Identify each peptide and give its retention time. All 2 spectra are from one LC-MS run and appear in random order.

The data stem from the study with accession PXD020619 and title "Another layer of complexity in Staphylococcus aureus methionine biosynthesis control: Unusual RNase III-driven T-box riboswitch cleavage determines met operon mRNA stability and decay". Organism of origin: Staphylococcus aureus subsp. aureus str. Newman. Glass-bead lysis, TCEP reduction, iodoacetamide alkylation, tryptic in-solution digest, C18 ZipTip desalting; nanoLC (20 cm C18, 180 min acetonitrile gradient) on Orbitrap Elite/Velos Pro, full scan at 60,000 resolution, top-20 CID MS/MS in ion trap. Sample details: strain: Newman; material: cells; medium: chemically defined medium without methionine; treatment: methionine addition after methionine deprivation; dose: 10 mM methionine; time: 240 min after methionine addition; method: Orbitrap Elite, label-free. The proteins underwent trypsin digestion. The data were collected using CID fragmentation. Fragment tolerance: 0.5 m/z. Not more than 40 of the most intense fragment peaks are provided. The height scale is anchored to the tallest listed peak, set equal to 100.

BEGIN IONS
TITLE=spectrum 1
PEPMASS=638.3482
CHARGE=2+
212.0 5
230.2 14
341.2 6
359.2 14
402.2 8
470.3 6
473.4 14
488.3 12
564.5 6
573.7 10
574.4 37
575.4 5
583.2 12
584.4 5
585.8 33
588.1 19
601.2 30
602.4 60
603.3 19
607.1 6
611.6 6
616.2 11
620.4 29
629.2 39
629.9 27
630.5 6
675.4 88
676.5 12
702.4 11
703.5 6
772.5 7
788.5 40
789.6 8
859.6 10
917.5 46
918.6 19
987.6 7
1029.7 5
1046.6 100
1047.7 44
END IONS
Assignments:
- 402.2: y3 +INR
- 473.4: y4 +A
- 574.4: y5 +T
- 675.4: y6 +T
- 788.5: y7 +I
- 917.5: y8 +E
- 1046.6: y9 +E
- 588.1: y10++ +K
- 230.2: b2 +TK
- 359.2: b3 +E
- 488.3: b4 +E
- 601.2: b5 +I
- 702.4: b6 +T
- 987.6: b9 +TAI
- 1029.7: y9-NH3
- 212.0: b2-H2O
- 341.2: b3-H2O
- 470.3: b4-H2O
- 629.2: precursor-H2O++
- 575.4: y5 M+1
- 676.5: y6 M+1
- 703.5: b6 M+1
- 789.6: y7 M+1
- 918.6: y8 M+1
- 1047.7: y9 M+1
Call: TKEEITTAINR
Match confidence: 99%
RT (min): 25.2

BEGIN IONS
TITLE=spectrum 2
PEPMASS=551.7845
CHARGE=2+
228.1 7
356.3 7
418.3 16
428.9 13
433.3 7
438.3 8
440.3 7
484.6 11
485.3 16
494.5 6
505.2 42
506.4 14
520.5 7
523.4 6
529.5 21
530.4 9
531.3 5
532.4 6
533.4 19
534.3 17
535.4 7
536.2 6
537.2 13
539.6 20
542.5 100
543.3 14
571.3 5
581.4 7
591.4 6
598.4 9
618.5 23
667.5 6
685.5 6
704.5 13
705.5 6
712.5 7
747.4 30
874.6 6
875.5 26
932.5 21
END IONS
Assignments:
- 418.3: y3 +GWR
- 505.2: y4 +S
- 618.5: y5 +I
- 747.4: y6 +E
- 875.5: y7 +Q
- 438.3: y7++
- 932.5: y8 +G
- 228.1: b2 +[Carbamidomethyl]-LG
- 356.3: b3 +Q
- 485.3: b4 +E
- 598.4: b5 +I
- 685.5: b6 +S
- 581.4: b5-NH3
- 667.5: b6-H2O
- 542.5: precursor-H2O++
- 506.4: y4 M+1
Call: [Carbamidomethyl]-LGQEISGWR
Match confidence: 85%
RT (min): 60.0